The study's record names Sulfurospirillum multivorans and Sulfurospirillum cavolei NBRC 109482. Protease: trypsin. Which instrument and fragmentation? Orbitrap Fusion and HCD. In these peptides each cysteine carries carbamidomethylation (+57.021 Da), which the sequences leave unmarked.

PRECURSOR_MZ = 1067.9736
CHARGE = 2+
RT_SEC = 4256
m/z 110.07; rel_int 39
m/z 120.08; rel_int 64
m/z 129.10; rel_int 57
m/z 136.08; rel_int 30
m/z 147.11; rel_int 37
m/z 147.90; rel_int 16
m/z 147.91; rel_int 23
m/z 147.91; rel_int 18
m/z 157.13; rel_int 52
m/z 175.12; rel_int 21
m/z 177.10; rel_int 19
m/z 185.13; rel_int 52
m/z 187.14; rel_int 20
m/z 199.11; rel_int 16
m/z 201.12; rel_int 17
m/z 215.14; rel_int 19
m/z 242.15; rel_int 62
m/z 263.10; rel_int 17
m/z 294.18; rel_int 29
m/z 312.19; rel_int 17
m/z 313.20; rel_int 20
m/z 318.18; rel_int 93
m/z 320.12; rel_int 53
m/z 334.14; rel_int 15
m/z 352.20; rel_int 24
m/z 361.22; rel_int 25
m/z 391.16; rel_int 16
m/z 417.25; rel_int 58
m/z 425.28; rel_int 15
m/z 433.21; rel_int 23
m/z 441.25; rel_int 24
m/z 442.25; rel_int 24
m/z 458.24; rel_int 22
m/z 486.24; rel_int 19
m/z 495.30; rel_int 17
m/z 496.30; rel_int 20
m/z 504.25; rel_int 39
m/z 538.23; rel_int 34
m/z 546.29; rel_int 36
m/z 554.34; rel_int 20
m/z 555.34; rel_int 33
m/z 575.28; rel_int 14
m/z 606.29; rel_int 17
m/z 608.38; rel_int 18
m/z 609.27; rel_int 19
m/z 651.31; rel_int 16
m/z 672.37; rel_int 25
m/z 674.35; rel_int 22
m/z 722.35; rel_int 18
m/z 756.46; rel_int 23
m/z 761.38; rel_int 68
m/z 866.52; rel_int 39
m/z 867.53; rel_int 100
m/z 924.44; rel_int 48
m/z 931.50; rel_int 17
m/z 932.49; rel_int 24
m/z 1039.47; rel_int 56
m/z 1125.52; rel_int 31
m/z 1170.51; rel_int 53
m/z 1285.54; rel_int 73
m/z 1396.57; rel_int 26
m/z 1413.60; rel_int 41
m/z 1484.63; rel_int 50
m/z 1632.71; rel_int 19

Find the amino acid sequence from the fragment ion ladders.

Given a precursor m/z of 1067.9736 and a charge of 2+, the neutral mass equals 2133.933 Da.

y series from the C-terminal end, starting value H2O + H+ (19.018):
y1 147.11: +128.09 = K
y3 318.18: +171.07 = a gap (could be G + N, in either order)
y4 417.25: +99.07 = V
y5 546.29: +129.04 = E
y6 674.35: +128.06 = Q
y7 761.38: +87.03 = S
y8 924.44: +163.06 = Y
y9 1039.47: +115.03 = D
y10 1170.51: +131.04 = M
y11 1285.54: +115.03 = D
y12 1413.60: +128.06 = Q
y13 1484.63: +71.03 = A
Step from the final y ion to the whole peptide (MH+): 650.31 = a gap, not read here

Here is the b series, read from the N-terminus and starting from a proton (1.007):
b2 185.13: +184.12 = a gap (could be A + L/I, in either order)
b3 242.15: +57.02 = G
b5 504.25: +262.10 = a gap (could be D + F, or M + M, in either order)
b6 651.31: +147.06 = F
b7 722.35: +71.04 = A

These steps get as far as <gap 184.12>G<gap 262.10>FAQDMDYSQEV<gap 171.07>K, leaving the gaps open.

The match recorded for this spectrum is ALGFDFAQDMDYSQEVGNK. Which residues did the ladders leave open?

- AL: calculated 184.121, observed 184.12
- FD: calculated 262.095, observed 262.10
- GN: calculated 171.064, observed 171.07
Its calculated mass is 2133.931 Da, and the precursor gives 2133.933.

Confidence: 99%
Annotated peaks: 120.08: immonium F; 129.10: y1-H2O; 136.08: immonium Y; 147.11: y1; 157.13: a2; 185.13: b2; 242.15: b3; 263.10: int(FD); 318.18: y3; 320.12: int(GFD); 334.14: int(DFA); 417.25: y4; 433.21: int(LGFD); 486.24: b5-H2O; 504.25: b5; 546.29: y5; 651.31: b6; 674.35: y6; 722.35: b7; 761.38: y7; 924.44: y8; 1039.47: y9; 1170.51: y10; 1285.54: y11; 1396.57: y12-NH3; 1413.60: y12; 1484.63: y13